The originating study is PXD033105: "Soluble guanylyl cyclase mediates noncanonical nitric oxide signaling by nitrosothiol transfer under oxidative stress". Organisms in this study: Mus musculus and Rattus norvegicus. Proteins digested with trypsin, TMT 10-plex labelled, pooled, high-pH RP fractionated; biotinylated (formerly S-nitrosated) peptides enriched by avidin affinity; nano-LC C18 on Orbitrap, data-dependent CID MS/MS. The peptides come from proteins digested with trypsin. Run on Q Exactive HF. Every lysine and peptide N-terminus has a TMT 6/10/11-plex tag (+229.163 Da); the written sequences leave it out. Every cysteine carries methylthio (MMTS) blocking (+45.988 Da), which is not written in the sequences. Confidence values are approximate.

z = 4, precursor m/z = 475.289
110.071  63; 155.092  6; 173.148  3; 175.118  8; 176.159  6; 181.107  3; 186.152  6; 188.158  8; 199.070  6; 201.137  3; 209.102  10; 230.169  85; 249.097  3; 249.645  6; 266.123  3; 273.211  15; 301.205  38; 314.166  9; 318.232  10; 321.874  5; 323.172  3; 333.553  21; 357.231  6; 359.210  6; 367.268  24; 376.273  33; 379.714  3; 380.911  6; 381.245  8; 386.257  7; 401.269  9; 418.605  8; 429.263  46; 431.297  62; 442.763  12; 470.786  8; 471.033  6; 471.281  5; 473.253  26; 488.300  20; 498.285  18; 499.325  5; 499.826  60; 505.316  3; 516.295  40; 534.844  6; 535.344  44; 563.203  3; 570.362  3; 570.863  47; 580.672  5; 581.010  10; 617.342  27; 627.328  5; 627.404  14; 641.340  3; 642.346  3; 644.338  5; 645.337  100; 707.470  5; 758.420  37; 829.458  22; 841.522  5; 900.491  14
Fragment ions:
110.071 → immonium H
181.107 → internal AH-CO
209.102 → internal AH
230.169 → cleaved tag
266.123 → internal HQ
273.211 → a1
301.205 → b1
314.166 → internal ELA
333.553 → y4^3
357.231 → y5^3
367.268 → y2^2
376.273 → y1
380.911 → y6^3
381.245 → y6^3 iso1
401.269 → a2
418.605 → y7^3
429.263 → b2
431.297 → y3^2
470.786 → p-H2O^4
471.033 → p-NH3^4
471.281 → p-NH3^4 iso1
488.300 → a3
498.285 → b3-H2O
499.826 → y4^2
516.295 → b3
535.344 → y5^2
570.863 → y6^2
617.342 → a4
627.328 → b4-H2O
627.404 → y7^2
645.337 → b4
758.420 → b5
829.458 → b6
900.491 → b7
Assignment: AQSELAAHQKK
Probability correct: 0.99
Modifications: only the fixed ones; Monoisotopic mass: 1897.1354 Da; Bonds covered: 10 of 10; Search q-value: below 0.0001